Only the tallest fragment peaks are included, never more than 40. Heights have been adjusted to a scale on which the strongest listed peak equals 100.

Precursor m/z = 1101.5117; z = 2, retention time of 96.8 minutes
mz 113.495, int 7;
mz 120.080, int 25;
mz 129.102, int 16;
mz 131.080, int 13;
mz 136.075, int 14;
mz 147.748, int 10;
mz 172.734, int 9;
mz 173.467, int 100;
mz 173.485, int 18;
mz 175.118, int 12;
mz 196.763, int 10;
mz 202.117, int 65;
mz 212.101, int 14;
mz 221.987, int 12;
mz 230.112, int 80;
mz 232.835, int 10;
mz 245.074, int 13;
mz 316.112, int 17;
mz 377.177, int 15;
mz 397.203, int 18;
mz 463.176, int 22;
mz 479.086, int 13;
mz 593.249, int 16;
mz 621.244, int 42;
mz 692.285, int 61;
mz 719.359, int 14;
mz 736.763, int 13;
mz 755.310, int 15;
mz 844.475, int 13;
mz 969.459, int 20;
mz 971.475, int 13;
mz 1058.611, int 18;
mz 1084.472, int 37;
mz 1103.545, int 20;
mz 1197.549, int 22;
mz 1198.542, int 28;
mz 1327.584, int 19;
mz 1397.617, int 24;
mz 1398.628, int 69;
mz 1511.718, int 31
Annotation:
397.203	y3+
969.459	y8+
1084.472	y9+
1197.549	y10+
1397.617	y12+
230.112	b2+
377.177	b3+
621.244	b5+
692.285	b6+
129.102	y1-H2O+
212.101	b2-H2O+
131.080	a1+
202.117	a2+
593.249	a5+
245.074	DE internal
316.112	DEA internal
463.176	AFDE internal
120.080	F immonium
136.075	Y immonium
Plausible peptides: {"(cam)-TAFDEAIAELDSLNEESYK": "likely"}

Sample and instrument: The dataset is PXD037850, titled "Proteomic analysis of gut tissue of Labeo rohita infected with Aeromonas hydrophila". Species: Labeo rohita. SDS lysis, FASP trypsin digestion, C18 tip cleanup; 1 ug peptides on Easy-nLC 1200 with Orbitrap Fusion, 120 min gradient, DDA, label-free quantification. Experimental condition: material: intestine tissue; treatment: vehicle (PBS injection); time: 48 hours post infection. Protease for the digest: trypsin. For these measurements the instrument was Orbitrap Fusion and fragmentation was done by HCD.